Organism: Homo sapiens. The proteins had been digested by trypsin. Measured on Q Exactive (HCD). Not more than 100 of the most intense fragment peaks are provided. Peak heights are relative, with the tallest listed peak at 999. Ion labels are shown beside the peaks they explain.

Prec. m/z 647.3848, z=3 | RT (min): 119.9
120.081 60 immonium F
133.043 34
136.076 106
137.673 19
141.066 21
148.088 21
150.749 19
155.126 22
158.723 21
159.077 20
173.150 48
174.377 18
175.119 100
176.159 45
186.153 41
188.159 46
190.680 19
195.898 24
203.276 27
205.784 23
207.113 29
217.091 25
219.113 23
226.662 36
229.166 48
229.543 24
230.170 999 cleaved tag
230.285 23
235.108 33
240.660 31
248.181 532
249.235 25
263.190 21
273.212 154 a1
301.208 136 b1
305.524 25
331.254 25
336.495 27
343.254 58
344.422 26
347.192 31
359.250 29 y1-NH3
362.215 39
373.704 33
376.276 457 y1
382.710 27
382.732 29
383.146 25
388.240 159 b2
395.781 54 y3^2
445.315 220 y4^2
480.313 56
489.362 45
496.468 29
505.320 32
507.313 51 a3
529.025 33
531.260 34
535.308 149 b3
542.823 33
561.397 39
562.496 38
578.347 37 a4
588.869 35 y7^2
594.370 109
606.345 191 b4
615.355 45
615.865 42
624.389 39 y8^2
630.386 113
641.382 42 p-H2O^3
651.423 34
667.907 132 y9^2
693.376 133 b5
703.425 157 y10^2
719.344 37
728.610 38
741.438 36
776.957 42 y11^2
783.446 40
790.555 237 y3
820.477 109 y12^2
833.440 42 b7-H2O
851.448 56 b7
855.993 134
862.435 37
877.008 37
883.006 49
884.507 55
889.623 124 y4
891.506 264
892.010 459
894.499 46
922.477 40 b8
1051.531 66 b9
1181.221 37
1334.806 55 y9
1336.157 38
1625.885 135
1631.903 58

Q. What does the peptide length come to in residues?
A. Length: 13 residues.

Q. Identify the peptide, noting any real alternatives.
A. (tmt)-ASFASASAEVGK(tmt)K(tmt), probability 99%

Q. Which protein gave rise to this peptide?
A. Ribosomal RNA-processing protein 8 (RRP8, O43159), residues 79 to 91.